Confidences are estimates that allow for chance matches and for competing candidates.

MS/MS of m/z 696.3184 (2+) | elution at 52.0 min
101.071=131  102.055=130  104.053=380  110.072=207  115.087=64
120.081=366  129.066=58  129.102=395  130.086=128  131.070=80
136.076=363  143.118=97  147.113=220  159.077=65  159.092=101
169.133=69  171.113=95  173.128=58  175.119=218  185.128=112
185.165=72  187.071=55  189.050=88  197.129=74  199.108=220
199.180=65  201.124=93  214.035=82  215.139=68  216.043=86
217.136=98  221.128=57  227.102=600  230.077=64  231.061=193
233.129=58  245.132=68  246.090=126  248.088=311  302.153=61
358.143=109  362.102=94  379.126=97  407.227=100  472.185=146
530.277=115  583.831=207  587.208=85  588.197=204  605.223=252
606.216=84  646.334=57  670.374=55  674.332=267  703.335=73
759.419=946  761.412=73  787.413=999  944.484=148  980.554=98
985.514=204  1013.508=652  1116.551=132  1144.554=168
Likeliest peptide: RMLESGLPEMND - highly likely, 85%
PTMs: none; Error: +0.1 ppm; Intensity explained: 50%; Bonds covered: 5 of 11; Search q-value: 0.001; Species: Homo sapiens; Neutral mass: 1390.622 Da; Termini: one end was not made by the enzyme; Residues whose order the peaks leave open: R1-E4, S5-G6, P8-E9, N11-D12
What each peak is: 102.055 [imm E], 104.053 [imm M], 230.077 [y(2)-H2O+], 231.061 [y(2)-NH3+], 248.088 [y(2)+], 358.143 [int. PEM], 362.102 [y(3)-NH3+], 379.126 [y(3)+], 472.185 [int. PEMN], 530.277 [b(4)+], 587.208 [y(5)-H2O+], 588.197 [y(5)-NH3+], 605.223 [y(5)+], 646.334 [a(6)+], 674.332 [b(6)+], 759.419 [a(7)+], 787.413 [b(7)+], 985.514 [a(9)+], 1013.508 [b(9)+], 1116.551 [a(10)+], 1144.554 [b(10)+]

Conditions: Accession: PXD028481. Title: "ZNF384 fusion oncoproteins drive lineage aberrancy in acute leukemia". Biological source: Homo sapiens. Recorded for this sample: extract: RIME chromatin immunoprecipitation. Digestion: trypsin. MS instrument: Q Exactive | fragmentation: HCD.